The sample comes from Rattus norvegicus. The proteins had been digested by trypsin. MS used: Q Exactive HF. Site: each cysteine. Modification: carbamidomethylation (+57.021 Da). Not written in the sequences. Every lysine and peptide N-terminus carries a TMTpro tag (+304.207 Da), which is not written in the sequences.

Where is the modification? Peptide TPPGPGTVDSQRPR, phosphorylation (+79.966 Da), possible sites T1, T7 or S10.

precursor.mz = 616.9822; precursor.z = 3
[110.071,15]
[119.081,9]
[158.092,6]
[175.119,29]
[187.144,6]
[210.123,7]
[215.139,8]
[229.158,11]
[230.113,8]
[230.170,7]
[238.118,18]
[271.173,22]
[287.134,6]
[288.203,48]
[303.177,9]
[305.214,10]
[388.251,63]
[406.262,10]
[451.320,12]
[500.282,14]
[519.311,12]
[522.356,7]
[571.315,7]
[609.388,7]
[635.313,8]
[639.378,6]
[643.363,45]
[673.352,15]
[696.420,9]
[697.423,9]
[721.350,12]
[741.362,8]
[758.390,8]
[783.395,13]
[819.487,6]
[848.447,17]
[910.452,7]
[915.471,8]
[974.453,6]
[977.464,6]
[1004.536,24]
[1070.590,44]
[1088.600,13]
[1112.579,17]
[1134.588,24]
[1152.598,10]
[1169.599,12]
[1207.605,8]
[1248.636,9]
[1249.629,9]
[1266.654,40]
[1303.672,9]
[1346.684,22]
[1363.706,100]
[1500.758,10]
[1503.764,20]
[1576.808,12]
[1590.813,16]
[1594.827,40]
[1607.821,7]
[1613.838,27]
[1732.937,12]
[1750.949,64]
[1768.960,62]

So it is T1: T[Phospho]PPGPGTVDSQRPR. T1 fits y10 at 1112.579, y12 at 1266.654 and y13 at 1363.706; the alternative, T7, fails to. Evidence: y5 at 643.363, y12 at 1266.654 and y13 at 1363.706. Fits T1. Does not fit S10.

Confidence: 0.99
Peak labels: {"1363.706": "y13", "643.363": "y5", "1266.654": "y12", "175.119": "y1", "1346.684": "y13-NH3", "1112.579": "y10", "673.352": "y13-H2O^2", "1169.599": "y11", "305.214": "tag ion", "1249.629": "y12-NH3", "1248.636": "y12-H2O", "741.362": "y6-NH3", "758.390": "y6", "639.378": "b4-H3PO4", "158.092": "y1-NH3"}